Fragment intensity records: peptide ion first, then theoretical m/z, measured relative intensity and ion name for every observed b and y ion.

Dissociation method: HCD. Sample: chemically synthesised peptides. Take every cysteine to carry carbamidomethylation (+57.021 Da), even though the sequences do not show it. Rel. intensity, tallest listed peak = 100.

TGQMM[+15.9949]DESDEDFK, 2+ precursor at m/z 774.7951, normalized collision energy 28
1) 147.113 = 25 = y1
2) 159.076 = 21 = b2
3) 287.135 = 100 = b3
4) 294.181 = 76 = y2
5) 409.208 = 27 = y3
6) 418.175 = 20 = b4
7) 538.251 = 24 = y4
8) 565.211 = 19 = b5
9) 566.211 = 10 = y9++
10) 631.731 = 24 = y10++
11) 653.278 = 20 = y5
12) 680.238 = 13 = b6
13) 695.760 = 20 = y11++
14) 724.271 = 15 = y12++
15) 740.310 = 57 = y6
16) 809.280 = 8 = b7
17) 869.352 = 39 = y7
18) 896.312 = 2 = b8
19) 984.379 = 97 = y8
20) 1011.339 = 8 = b9
21) 1131.415 = 84 = y9
22) 1140.382 = 2 = b10
23) 1255.409 = 12 = b11
24) 1262.455 = 83 = y10
25) 1390.514 = 2 = y11
26) 1402.477 = 1 = b12
27) 1447.535 = 1 = y12

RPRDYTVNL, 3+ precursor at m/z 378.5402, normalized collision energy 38
1) 132.102 = 19 = y1
2) 205.635 = 3 = b3++
3) 254.161 = 5 = b2
4) 263.148 = 100 = b4++
5) 344.680 = 17 = b5++
6) 395.204 = 21 = b6++
7) 410.262 = 1 = b3
8) 444.738 = 2 = b7++
9) 501.759 = 7 = b8++
10) 688.353 = 2 = b5

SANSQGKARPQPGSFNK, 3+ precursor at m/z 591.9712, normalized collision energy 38
1) 131.081 = 48 = y2++
2) 147.113 = 58 = y1
3) 159.076 = 100 = b2
4) 261.156 = 20 = y2
5) 273.119 = 19 = b3
6) 360.151 = 16 = b4
7) 515.775 = 15 = y9++
8) 551.294 = 19 = y10++
9) 552.278 = 21 = y5
10) 563.292 = 23 = b11++
11) 643.852 = 41 = y12++
12) 649.330 = 26 = y6
13) 707.881 = 21 = y13++
14) 751.397 = 22 = y14++
15) 874.442 = 21 = y8

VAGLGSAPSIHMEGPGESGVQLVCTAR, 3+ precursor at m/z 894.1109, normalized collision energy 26
1) 171.113 = 9 = b2
2) 228.134 = 27 = b3
3) 341.218 = 6 = b4
4) 398.240 = 3 = b5
5) 507.234 = 5 = y4
6) 606.303 = 10 = y5
7) 687.346 = 5 = y13++
8) 719.387 = 5 = y6
9) 795.883 = 4 = b17++
10) 847.445 = 21 = y7
11) 914.427 = 9 = y17++
12) 1003.535 = 10 = y9
13) 1063.012 = 70 = y20++
14) 1090.567 = 12 = y10
15) 1098.530 = 22 = y21++
16) 1142.047 = 20 = y22++
17) 1170.557 = 100 = y23++
18) 1227.099 = 6 = y24++
19) 1255.610 = 27 = y25++
20) 1430.706 = 4 = y14

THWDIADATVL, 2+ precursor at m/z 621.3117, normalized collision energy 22
1) 132.102 = 14 = y1
2) 231.170 = 55 = y2
3) 239.114 = 6 = b2
4) 332.218 = 6 = y3
5) 362.674 = 1 = b6++
6) 403.255 = 3 = y4
7) 420.188 = 6 = b7++
8) 425.193 = 2 = b3
9) 455.706 = 24 = b8++
10) 506.230 = 71 = b9++
11) 518.282 = 1 = y5
12) 540.220 = 3 = b4
13) 589.319 = 2 = y6
14) 653.304 = 11 = b5
15) 724.341 = 16 = b6
16) 839.368 = 16 = b7
17) 910.405 = 32 = b8
18) 1011.453 = 100 = b9
19) 1110.521 = 14 = b10

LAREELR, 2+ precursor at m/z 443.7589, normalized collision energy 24
1) 175.119 = 91 = y1
2) 185.128 = 12 = b2
3) 288.203 = 95 = y2
4) 341.230 = 11 = b3
5) 351.698 = 10 = y5++
6) 387.217 = 5 = y6++
7) 417.246 = 18 = y3
8) 470.272 = 10 = b4
9) 546.288 = 32 = y4
10) 599.315 = 100 = b5
11) 712.399 = 76 = b6

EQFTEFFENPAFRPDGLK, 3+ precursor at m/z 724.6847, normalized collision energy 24
1) 147.113 = 4 = y1
2) 258.108 = 27 = b2
3) 317.218 = 9 = y3
4) 405.177 = 5 = b3
5) 500.782 = 9 = y9++
6) 506.225 = 2 = b4
7) 529.298 = 2 = y5
8) 557.804 = 15 = y10++
9) 622.325 = 22 = y11++
10) 635.267 = 2 = b5
11) 695.859 = 66 = y12++
12) 769.394 = 100 = y13++
13) 832.468 = 2 = y7
14) 833.915 = 58 = y14++
15) 884.439 = 68 = y15++
16) 957.973 = 77 = y16++
17) 1000.557 = 6 = y9
18) 1114.600 = 2 = y10

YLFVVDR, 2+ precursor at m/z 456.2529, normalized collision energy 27
1) 175.119 = 8 = y1
2) 244.645 = 1 = y4++
3) 277.155 = 22 = b2
4) 290.146 = 2 = y2
5) 318.179 = 2 = y5++
6) 374.721 = 1 = y6++
7) 389.214 = 15 = y3
8) 424.223 = 3 = b3
9) 488.283 = 23 = y4
10) 523.292 = 1 = b4
11) 635.351 = 100 = y5
12) 748.435 = 10 = y6

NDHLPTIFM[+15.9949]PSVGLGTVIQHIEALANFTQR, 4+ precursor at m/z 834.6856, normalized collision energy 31
1) 175.119 = 22 = y1
2) 367.136 = 23 = b3
3) 469.740 = 10 = b8++
4) 480.220 = 39 = b4
5) 543.258 = 19 = b9++
6) 650.344 = 6 = y11++
7) 665.337 = 9 = y5
8) 678.321 = 10 = b6
9) 736.374 = 22 = y6
10) 751.078 = 8 = y21+++
11) 770.915 = 6 = y13++
12) 791.405 = 47 = b7
13) 820.449 = 8 = y14++
14) 849.458 = 10 = y7
15) 899.484 = 28 = y16++
16) 920.490 = 21 = y25+++
17) 920.495 = 21 = y8
18) 938.473 = 48 = b8
19) 956.026 = 25 = y17++
20) 984.537 = 89 = y18++
21) 1034.071 = 24 = y19++
22) 1049.537 = 53 = y9
23) 1077.587 = 19 = y20++
24) 1085.508 = 37 = b9
25) 1126.113 = 100 = y21++
26) 1162.621 = 29 = y10
27) 1299.680 = 34 = y11
28) 1300.681 = 7 = b24++
29) 1427.739 = 28 = y12
30) 1428.757 = 7 = y26++
31) 1540.823 = 10 = y13